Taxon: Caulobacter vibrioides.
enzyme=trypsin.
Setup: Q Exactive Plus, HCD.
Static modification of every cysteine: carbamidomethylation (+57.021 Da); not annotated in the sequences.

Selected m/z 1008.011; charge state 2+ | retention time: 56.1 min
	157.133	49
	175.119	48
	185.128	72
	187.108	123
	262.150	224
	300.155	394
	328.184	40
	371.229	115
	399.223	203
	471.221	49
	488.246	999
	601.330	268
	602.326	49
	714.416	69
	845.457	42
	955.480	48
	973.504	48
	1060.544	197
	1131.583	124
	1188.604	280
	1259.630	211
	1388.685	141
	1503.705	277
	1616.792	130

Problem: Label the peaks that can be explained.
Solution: a2 (157.133), y1 (175.119), b2 (185.128), y2 (262.150), b3 (300.155), internal IDV (328.184), a4 (371.229), b4 (399.223), y4-NH3 (471.221), y4 (488.246), y5 (601.330), y6 (714.416), y7 (845.457), b10 (955.480), y8 (973.504), y9 (1060.544), y10 (1131.583), y11 (1188.604), y12 (1259.630), y13 (1388.685), y14 (1503.705), y15 (1616.792)

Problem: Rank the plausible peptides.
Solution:
  AIDVIDEAGASQMLLPESR (prob. 0.99)